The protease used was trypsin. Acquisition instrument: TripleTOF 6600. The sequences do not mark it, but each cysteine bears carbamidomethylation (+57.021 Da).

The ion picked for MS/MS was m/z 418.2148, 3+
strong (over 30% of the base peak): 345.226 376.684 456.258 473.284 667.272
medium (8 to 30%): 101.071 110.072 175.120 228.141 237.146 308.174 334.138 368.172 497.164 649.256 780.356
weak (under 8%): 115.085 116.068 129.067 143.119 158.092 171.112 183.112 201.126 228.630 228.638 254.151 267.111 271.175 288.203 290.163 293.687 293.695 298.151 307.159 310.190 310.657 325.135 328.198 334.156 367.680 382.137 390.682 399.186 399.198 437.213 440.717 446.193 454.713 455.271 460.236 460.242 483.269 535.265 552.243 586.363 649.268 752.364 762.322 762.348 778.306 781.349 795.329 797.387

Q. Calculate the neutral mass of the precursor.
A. Taking the proton mass 1.00728 off the m/z and then multiplying by 3 gives 1251.623 Da.

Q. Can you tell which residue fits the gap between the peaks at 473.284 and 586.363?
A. The gap is 113.079, which matches leucine or isoleucine (L/I), residue mass 113.084.

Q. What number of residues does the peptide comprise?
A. It contains 11 residues.

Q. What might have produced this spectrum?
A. GLHEDDIQGIR (99%)

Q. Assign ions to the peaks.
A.
| m/z | ion |
|---|---|
| 345.226 | y3 |
| 667.272 | b6 |
| 473.284 | y4 |
| 456.258 | y4-NH3 |
| 780.356 | b7 |
| 175.120 | y1 |
| 101.071 | imm. Q |
| 497.164 | int HEDD |
| 334.138 | b6²⁺ |
| 649.256 | b6-H2O |
| 110.072 | imm. H |
| 308.174 | b3 |
| 237.146 | y4²⁺ |
| 752.364 | a7 |
| 158.092 | y1-NH3 |
| 781.349 | b7 isotope |
| 390.682 | b7²⁺ |
| 454.713 | b8²⁺ |
| 455.271 | y4-H2O |
| 143.119 | a2 |
| 552.243 | b5 |
| 288.203 | y2 |
| 437.213 | b4 |
| 171.112 | b2 |
| 762.348 | b7-H2O |
| 228.630 | y4-NH3²⁺ |
| 267.111 | int HE |
| 382.137 | int HED |
| 271.175 | y2-NH3 |
| 290.163 | b3-H2O |
| 446.193 | b8-NH3²⁺ |
| 293.687 | y5²⁺ |
| 586.363 | y5 |
| 328.198 | y3-NH3 |
| 325.135 | b6-H2O²⁺ |

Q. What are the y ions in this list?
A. y1, y2, y3, y4 and y5.

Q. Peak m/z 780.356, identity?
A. m/z 780.356 is b7: the first 7 residues (GLHEDDI), charge 1+.

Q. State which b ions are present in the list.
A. b2, b3, b4, b5, b6, b7 and b8.